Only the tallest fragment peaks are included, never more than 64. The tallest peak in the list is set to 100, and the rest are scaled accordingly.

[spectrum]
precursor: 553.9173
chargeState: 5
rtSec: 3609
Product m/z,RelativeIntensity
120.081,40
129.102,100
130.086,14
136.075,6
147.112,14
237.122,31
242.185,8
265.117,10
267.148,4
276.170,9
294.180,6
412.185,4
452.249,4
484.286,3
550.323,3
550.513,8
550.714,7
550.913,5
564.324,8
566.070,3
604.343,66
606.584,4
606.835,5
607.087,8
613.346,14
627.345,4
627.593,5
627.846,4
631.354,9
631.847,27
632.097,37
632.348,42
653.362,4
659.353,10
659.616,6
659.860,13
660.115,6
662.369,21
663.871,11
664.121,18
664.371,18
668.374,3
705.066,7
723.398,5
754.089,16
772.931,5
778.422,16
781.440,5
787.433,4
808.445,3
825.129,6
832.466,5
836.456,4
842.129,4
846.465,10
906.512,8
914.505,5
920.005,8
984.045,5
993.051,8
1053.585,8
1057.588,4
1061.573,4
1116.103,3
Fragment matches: y1 at 147.112 | y2 at 294.180 | y4 at 452.249 | y10^2 at 604.343 | y14^3 at 564.324 | y15^3 at 613.346 | y16^2 at 993.051 | y16^3 at 662.369 | y17^3 at 705.066 | y18^3 at 754.089 | y19^3 at 808.445 | y20^3 at 842.129 | b2 at 242.185 | b5 at 653.362 | y1-H2O at 129.102 | y1-NH3 at 130.086 | y2-H2O at 276.170 | y16-H2O^2 at 984.045 | b8-H2O at 1057.588 | prec-NH3^5 at 550.513 | int. TYF at 412.185 | int. IVRD at 484.286 | imm F at 120.081 | imm Y at 136.075 | prec-NH3^5+i at 550.714 | prec-NH3^5+2i at 550.913
Sequences that fit:
1) LKTYFKFFIVRDPFERLISAFK - near certain
Modified residues: none; Precursor error: +1.2 ppm; Intensity explained: 51%; Organism: Homo sapiens; Observed mass: 2764.550 Da

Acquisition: The analysed material came from Homo sapiens. Digestion: trypsin. Tandem mass spectra were obtained by HCD.